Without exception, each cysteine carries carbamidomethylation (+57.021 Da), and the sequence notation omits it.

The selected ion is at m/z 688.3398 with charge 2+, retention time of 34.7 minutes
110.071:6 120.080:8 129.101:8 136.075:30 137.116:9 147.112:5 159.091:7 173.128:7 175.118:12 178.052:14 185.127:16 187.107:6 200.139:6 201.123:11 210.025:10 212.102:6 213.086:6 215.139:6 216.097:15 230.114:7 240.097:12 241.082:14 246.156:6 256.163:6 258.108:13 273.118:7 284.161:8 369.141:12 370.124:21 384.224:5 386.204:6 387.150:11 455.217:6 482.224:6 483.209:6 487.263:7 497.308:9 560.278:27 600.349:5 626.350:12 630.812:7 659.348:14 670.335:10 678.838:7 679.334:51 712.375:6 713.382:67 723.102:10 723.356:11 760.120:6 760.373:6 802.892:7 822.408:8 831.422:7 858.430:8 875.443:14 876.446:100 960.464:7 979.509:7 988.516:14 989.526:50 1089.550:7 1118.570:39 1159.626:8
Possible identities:
  QEELYSELQAR[Label:13C(6)15N(4)] [0.99]
Modified residues: a heavy SILAC label on R11
Error: -0.3 ppm
Bonds covered: 9 of 10
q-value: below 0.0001
Protein: Plectin (PLEC, Q15149)
Location: 3358-3368
Peaks accounted for:
ion	m/z
Imm-Y	136.075
y1+	185.127
a2+	230.114
b2-H2O+	240.097
b2-NH3+	241.082
y2+	256.163
b2+	258.108
b3-H2O+	369.141
b3-NH3+	370.124
y3+	384.224
b3+	387.150
b4-H2O+	482.224
b4-NH3+	483.209
y4+	497.308
y5+	626.350
prec-H2O++	679.334
y6+	713.382
y7-H2O+	858.430
y7+	876.446
y8+	989.526
y9+	1118.570

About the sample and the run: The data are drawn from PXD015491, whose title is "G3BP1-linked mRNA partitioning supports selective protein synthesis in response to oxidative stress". The sample was sourced from Homo sapiens. The study asks how the stress granule nucleator G3BP1 partitions mRNAs and proteins under arsenite-induced oxidative stress in prostate cancer PC-3 cells. For proteomics, APEX proximity labelling compared heavy SILAC cells expressing APEX-G3BP1 with light SILAC cells expressing empty APEX vector, with or without arsenite. Biotinylated proteins were pulled down with streptavidin and the light and heavy samples were mixed per run. The sample: strain: PC-3; material: cells; extract: streptavidin pull-down of APEX-biotinylated proteins; silac mix: light empty-vector APEX control and heavy APEX-G3BP1. Cleavage enzyme: trypsin. MS/MS on Orbitrap Fusion Lumos, fragmentation by HCD.